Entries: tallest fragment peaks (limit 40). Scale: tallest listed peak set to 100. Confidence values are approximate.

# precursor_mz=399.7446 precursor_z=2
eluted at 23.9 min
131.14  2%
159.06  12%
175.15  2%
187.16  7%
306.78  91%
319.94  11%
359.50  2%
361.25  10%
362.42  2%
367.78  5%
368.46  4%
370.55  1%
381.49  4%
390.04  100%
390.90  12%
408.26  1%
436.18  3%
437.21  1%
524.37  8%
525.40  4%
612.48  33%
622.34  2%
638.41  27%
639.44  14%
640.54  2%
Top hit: SVPIQVR
Assignment confidence: 0.60
Not ruled out: EGPLKVR, 0.20
The fragments do not clearly separate these candidates.
Neutral mass: 797.475 Da
What each peak is for the leading candidate: 159.06 a2 | 175.15 y1 | 187.16 b2 | 306.78 y5++ | 612.48 y5

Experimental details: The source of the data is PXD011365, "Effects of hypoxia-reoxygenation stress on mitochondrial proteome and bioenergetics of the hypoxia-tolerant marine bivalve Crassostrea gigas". Organism of origin: Magallana gigas. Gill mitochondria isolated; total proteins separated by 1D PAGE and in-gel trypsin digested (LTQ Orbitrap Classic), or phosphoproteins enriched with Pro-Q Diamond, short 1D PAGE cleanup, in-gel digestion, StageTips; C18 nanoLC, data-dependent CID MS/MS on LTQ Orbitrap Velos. Sample details: material: gill mitochondria. The sample was digested using trypsin. Peptides were fragmented with CID. The fragment scans are low resolution (about ±0.5 m/z).